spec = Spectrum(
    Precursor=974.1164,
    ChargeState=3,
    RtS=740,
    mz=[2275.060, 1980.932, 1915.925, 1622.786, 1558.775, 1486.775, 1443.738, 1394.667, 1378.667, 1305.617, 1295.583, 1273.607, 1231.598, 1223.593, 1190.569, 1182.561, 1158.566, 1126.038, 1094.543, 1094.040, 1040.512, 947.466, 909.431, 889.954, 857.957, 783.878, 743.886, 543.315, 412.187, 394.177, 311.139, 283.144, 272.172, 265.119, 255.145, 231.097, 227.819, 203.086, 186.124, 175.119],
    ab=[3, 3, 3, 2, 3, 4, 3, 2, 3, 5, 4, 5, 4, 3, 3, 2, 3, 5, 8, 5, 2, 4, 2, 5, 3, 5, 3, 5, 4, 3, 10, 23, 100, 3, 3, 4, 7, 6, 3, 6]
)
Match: FYTEEGNWDLVGNNTPVFFM[Oxidation]RDPR
Match confidence: 0.90
Modifications: oxidation on M20
Formula: C132H186N34O40S
Monoisotopic mass: 2919.3286 Da
Precursor error: -0.4 ppm
Matched intensity: 78%
Bond coverage: 10 of 23
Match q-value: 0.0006
Measured neutral mass: 2919.327 Da
Residues the ladder does not order: F1-Y2, G6-N7, L10-V11, G12-D22
Peak identities:
175.119  y1
231.097  internal TE
255.145  y2-NH3
265.119  internal YT
272.172  y2
283.144  a2
311.139  b2
394.177  b3-H2O
412.187  b3
783.878  y13++
857.957  y15-CH4SO++
889.954  y15++
947.466  y16++
1040.512  y17++
1094.040  y19-CH4SO++
1094.543  y19-CH4SO++ isotope
1126.038  y19++
1158.566  y20-CH4SO++
1190.569  y20++
1273.607  y22-CH4SO++
1305.617  y22++
1378.667  y11-NH3

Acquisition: Proteolytic enzyme: trypsin. Run on Orbitrap Exploris 240.